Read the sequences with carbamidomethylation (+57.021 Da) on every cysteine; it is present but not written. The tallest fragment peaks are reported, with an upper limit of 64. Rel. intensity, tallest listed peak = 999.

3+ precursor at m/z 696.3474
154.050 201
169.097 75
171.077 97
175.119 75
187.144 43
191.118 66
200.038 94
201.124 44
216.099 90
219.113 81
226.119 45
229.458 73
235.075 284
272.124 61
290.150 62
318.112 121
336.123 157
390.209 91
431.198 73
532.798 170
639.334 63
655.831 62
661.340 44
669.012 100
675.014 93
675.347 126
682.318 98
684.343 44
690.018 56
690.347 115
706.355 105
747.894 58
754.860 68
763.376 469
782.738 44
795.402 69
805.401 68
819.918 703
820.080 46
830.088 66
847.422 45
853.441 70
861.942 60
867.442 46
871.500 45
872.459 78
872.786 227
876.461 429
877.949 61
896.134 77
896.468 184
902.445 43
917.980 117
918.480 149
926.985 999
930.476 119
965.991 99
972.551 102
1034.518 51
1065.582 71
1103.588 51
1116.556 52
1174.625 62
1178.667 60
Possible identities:
1. SM(+15.99)TLLNTMDRILYESQR | 0.99
Elemental formula: C87H147N25O30S2
Monoisotopic mass: 2086.0187 Da
Share of listed intensity explained: 62%
Backbone bonds with an ion: 11 of 16
Organism: Mus musculus
Assigned peaks:
154.050 201 unknown
169.097 75 unknown
171.077 97 b2-CH4SO
175.119 75 y1
187.144 43 unknown
191.118 66 unknown
200.038 94 unknown
201.124 44 unknown
216.099 90 int(NT)
219.113 81 unknown
226.119 45 unknown
229.458 73 unknown
235.075 284 b2
272.124 61 b3-CH4SO
290.150 62 unknown
318.112 121 b3-H2O
336.123 157 b3
390.209 91 y3
431.198 73 b4-H2O
532.798 170 y8^2+
639.334 63 unknown
655.831 62 y10^2+
661.340 44 unknown
669.012 100 unknown
675.014 93 parent-CH4SO^3+
675.347 126 parent-CH4SO^3+ isotope
682.318 98 y5
684.343 44 unknown
690.018 56 unknown
690.347 115 parent-H2O^3+
706.355 105 y11^2+
747.894 58 unknown
754.860 68 y12-NH3^2+
763.376 469 y12^2+
782.738 44 unknown
795.402 69 y6
805.401 68 unknown
819.918 703 y13^2+
820.080 46 unknown
830.088 66 unknown
847.422 45 unknown
853.441 70 unknown
861.942 60 unknown
867.442 46 unknown
871.500 45 unknown
872.459 78 unknown
872.786 227 unknown
876.461 429 y14^2+
877.949 61 unknown
896.134 77 unknown
896.468 184 unknown
902.445 43 unknown
917.980 117 y15-H2O^2+
918.480 149 y15-NH3^2+
926.985 999 y15^2+
930.476 119 unknown
965.991 99 unknown
972.551 102 unknown
1034.518 51 unknown
1065.582 71 unknown
1103.588 51 unknown
1116.556 52 unknown
1174.625 62 unknown
1178.667 60 unknown

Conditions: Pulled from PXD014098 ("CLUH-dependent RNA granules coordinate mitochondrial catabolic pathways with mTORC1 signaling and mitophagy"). The sample is from Mus musculus. The sample: material: primary hepatocytes; genotype: liver-specific Cluh knockout. The proteins had been digested by trypsin. Spectra from Q Exactive, fragmentation method HCD.